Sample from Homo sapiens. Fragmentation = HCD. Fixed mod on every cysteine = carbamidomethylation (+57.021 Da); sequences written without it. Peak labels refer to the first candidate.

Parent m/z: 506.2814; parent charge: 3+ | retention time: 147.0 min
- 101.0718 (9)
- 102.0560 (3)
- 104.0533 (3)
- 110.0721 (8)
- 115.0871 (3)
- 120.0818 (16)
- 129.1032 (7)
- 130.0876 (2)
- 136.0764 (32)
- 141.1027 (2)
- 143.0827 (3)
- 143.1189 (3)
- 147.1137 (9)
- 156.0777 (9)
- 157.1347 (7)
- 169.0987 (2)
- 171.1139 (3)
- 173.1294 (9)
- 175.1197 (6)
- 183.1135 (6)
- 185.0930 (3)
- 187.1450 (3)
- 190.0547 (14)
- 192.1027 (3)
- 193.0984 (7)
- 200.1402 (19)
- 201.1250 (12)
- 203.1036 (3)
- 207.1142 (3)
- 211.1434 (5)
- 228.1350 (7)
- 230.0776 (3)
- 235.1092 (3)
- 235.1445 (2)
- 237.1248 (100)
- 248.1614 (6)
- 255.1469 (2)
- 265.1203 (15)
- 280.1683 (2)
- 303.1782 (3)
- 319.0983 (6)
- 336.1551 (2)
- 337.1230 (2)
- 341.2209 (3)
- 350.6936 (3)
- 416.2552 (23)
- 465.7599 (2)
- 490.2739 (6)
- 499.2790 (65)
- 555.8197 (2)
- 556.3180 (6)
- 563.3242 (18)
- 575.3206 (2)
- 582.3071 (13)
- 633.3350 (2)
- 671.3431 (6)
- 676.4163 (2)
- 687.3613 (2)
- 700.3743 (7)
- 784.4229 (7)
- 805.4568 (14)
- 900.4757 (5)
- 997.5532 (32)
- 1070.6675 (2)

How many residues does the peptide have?
14 residues.

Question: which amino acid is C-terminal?
Lysine, K.

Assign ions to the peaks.
147.1137 y1 +K, 248.1614 y2 +T, 416.2552 y4 +PA, 563.3242 y5 +F, 700.3743 y6 +H, 350.6936 y6^2+, 997.5532 y9 +PSL, 499.2790 y9^2+, 555.8197 y10^2+ +I, 265.1203 b2 +TY, 336.1551 b3 +A, 129.1032 y1-18, 130.0876 y1-17, 490.2739 y9-18^2+, 237.1248 a2, 115.0871 int. AA-28, 141.1027 int. PA-28, 143.0827 int. AA, 169.0987 int. PA, 173.1294 int. SL-28, 183.1135 int. SL-18, 185.0930 int. PS, 201.1250 int. SL, 207.1142 int. YA-28, 211.1434 int. IP, 235.1092 int. YA, 582.3071 int. PSLHF, 110.0721 immonium H, 120.0818 immonium F, 136.0764 immonium Y

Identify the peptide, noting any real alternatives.
TYAAIPSLHFPATK (99%)

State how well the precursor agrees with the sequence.
We calculate m/z 506.2768, so the error is +9.1 ppm.

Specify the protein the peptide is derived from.
APOBEC1 complementation factor (A1CF, Q9NQ94), residues 352 to 365.